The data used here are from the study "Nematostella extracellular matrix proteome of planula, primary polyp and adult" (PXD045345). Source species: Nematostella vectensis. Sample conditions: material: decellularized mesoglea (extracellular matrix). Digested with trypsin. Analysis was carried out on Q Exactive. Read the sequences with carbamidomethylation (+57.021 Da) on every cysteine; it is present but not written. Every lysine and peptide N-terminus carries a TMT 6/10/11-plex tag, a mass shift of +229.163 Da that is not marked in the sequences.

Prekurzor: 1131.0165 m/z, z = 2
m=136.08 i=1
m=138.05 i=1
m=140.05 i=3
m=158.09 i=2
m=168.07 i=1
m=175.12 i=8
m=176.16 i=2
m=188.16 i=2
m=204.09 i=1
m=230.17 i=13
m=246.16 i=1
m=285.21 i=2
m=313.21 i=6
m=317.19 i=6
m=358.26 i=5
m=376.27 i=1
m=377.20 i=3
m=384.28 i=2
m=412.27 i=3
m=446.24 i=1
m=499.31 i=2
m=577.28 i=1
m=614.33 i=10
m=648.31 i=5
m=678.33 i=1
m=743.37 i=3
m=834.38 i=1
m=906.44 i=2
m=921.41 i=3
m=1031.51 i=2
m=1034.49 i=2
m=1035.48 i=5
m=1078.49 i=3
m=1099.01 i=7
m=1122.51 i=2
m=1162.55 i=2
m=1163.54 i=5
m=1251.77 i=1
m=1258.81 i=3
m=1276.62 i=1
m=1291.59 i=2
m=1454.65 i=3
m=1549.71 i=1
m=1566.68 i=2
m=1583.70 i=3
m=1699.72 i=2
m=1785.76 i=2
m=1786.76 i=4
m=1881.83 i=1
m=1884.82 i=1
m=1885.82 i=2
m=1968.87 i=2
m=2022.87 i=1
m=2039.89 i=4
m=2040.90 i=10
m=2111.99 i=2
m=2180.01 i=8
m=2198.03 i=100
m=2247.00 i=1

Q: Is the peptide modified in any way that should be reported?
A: Yes. Modification list: oxidation on M1.

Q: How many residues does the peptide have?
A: 18 amino acid residues.

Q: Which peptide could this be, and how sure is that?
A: {"M(ox)VSDEYEQLSGEAMEAAR": "99%"}

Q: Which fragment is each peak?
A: 136.08 [Imm-Y] | 158.09 [y1-NH3] | 175.12 [y1] | 230.17 [tag ion] | 246.16 [y2] | 317.19 [y3] | 377.20 [b1] | 412.27 [b2-CH4SO] | 446.24 [y4] | 499.31 [b3-CH4SO] | 577.28 [y5] | 614.33 [b4-CH4SO] | 648.31 [y6] | 678.33 [b4] | 743.37 [b5-CH4SO] | 834.38 [y8] | 906.44 [b6-CH4SO] | 921.41 [y9] | 1034.49 [y10] | 1035.48 [b7-CH4SO] | 1099.01 [precursor-CH4SO++] | 1122.51 [precursor-NH3++] | 1162.55 [y11] | 1163.54 [b8-CH4SO] | 1276.62 [b9-CH4SO] | 1291.59 [y12] | 1454.65 [y13] | 1549.71 [b12-CH4SO] | 1566.68 [y14-NH3] | 1583.70 [y14] | 1785.76 [y16] | 1786.76 [y16 13C] | 1884.82 [y17] | 1885.82 [y17 13C]

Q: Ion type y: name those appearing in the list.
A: y1, y2, y3, y4, y5, y6, y8, y9, y10, y11, y12, y13, y14, y16 and y17.

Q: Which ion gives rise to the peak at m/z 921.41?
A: Identity of m/z 921.41: y9 - the last 9 residues (SGEAMEAAR), charge 1+.